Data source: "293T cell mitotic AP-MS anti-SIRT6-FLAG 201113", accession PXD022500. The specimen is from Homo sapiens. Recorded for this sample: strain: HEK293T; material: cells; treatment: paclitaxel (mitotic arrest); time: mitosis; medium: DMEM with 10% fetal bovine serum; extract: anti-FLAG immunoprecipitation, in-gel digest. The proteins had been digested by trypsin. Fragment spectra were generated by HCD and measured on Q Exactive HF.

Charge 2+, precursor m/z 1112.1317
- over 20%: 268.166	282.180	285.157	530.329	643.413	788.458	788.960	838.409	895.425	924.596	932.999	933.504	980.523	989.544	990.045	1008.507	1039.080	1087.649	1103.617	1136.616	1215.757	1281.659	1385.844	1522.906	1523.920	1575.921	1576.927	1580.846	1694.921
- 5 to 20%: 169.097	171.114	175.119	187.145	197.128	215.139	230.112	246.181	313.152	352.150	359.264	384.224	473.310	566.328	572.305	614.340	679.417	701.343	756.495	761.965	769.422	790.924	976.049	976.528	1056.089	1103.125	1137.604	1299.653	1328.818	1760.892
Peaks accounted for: y2 +VK 246.181; y3 +L 359.264; y4 +N 473.310; y5 +G 530.329; y6 +I 643.413; y7 +L 756.495; y9 +PA 924.596; y10 +Y 1087.649; y11 +K 1215.757; y12 +L 1328.818; y13 +G 1385.844; y14 +H 1522.906; y14 2+ 761.965; b2 +IT 215.139; b6 572.305; b7 +E 701.343; b8 +H 838.409; b9 +G 895.425; b10 +L 1008.507; b11 +K 1136.616; b12 +Y 1299.653; b15 +PAL 1580.846; b15 2+ 790.924; b18 2+ +IGN 932.999; b19 2+ +L 989.544; b20 2+ +V 1039.080; b2-H2O 197.128; b3-H2O 268.166; b12-H2O 1281.659; b19-H2O 2+ 980.523; a2 187.145; precursor-H2O 2+ 1103.125; precursor-NH3 2+ 1103.617; PA internal 169.097; GL internal 171.114; AAS internal 230.112; PAL internal 282.180; IGN internal 285.157; GNLV internal 384.224; PALIGN internal 566.328; b18 2+ isotope 933.504; b19 2+ isotope 990.045; y14 isotope 1523.920
Sequence: ITAASQEHGLKYPALIGNLVK - 99%
Modified residues: none; Calculated mass: 2222.2423 Da; Intensity explained: 79%; Cleavages seen: 15 of 20; From protein: Large ribosomal subunit protein bL20m (MRPL20, Q9BYC9); Protein positions: 72-92; Protein's organism: Homo sapiens; Neutral mass: 2222.249 Da; Residues the ladder does not order: I1-T2, A3-Q6, P13-A14